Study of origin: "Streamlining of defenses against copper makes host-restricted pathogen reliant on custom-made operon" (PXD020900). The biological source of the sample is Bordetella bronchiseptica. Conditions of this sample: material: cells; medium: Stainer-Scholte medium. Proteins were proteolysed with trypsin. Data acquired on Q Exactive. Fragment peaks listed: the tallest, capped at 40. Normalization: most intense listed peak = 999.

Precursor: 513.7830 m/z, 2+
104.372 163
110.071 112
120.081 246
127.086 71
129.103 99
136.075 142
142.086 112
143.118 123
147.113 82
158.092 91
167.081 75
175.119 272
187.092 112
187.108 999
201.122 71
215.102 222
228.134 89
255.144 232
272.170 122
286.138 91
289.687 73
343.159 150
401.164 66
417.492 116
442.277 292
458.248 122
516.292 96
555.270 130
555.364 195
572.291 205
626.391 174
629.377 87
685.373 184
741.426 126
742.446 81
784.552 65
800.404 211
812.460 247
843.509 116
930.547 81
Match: DVADAIGLPR
Assignment confidence: 0.99
Mods: none; Formula: C44H75N13O15; Monoisotopic mass: 1025.5506 Da; Mass error: +0.9 ppm; Share of listed intensity explained: 49%; Backbone bonds with an ion: 7 of 9; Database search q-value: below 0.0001
Marked peaks:
- y1, 175.119
- y2, 272.170
- y4, 442.277
- y5, 555.364
- y6, 626.391
- y7, 741.426
- y8, 812.460
- b2, 215.102
- b3, 286.138
- b4, 401.164
- y1-NH3, 158.092
- y2-NH3, 255.144
- a2, 187.108